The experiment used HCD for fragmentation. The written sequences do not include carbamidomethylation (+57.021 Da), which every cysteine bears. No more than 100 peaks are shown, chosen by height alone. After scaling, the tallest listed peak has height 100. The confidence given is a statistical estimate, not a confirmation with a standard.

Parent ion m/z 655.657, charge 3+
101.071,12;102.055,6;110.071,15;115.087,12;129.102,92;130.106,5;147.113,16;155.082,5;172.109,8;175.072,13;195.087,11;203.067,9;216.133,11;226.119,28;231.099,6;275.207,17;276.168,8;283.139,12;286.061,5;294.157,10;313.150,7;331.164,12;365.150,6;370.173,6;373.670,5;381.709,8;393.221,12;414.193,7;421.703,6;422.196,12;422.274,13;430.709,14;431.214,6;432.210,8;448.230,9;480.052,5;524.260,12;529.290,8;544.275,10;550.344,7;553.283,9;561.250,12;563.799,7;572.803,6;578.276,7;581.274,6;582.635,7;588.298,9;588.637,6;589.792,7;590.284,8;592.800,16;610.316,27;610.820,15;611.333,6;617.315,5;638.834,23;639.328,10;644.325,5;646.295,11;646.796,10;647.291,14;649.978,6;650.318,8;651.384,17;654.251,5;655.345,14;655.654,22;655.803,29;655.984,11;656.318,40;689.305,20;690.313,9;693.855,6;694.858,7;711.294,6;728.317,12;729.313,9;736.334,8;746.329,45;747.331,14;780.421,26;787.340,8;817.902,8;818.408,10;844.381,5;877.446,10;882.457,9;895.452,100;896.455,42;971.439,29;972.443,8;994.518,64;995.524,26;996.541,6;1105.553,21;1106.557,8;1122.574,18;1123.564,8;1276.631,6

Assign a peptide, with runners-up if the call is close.
DSKTEQGPQVDETQFKK (confidence 99%)

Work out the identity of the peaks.
Q immonium at 101.071, E immonium at 102.055, y1-H2O at 129.102, y1-H2O isotope at 130.106, y1 at 147.113, internal GP at 155.082, a2 at 175.072, b2 at 203.067, internal SK at 216.133, internal PQ at 226.119, internal TE at 231.099, y2 at 275.207, internal FK at 276.168, internal QGP at 283.139, b3-H2O at 313.150, b3 at 331.164, b7-NH3(2+) at 365.150, b7(2+) at 373.670, y6-H2O(2+) at 381.709, b4-H2O at 414.193, b8(2+) at 422.196, y3 at 422.274, b4 at 432.210, y7(2+) at 448.230, y4 at 550.344, y9-NH3(2+) at 553.283, b5 at 561.250, y10(2+) at 610.316, y10(2+) isotope at 610.820, y16(3+) at 617.315, y11(2+) at 638.834, prec-NH3(3+) at 649.978, prec-NH3(3+) isotope at 650.318, y5 at 651.384, prec(3+) at 655.654, prec(3+) isotope at 655.984, b6 at 689.305, b6 isotope at 690.313, y12-H2O(2+) at 693.855, b7-H2O at 728.317, b7 at 746.329, b7 isotope at 747.331, y6 at 780.421, y14(2+) at 817.902, y14(2+) isotope at 818.408, y7-H2O at 877.446, y7 at 895.452, y7 isotope at 896.455, b9 at 971.439, b9 isotope at 972.443, y8 at 994.518, y8 isotope at 995.524, y9-NH3 at 1105.553, y9-NH3 isotope at 1106.557, y9 at 1122.574, y11 at 1276.631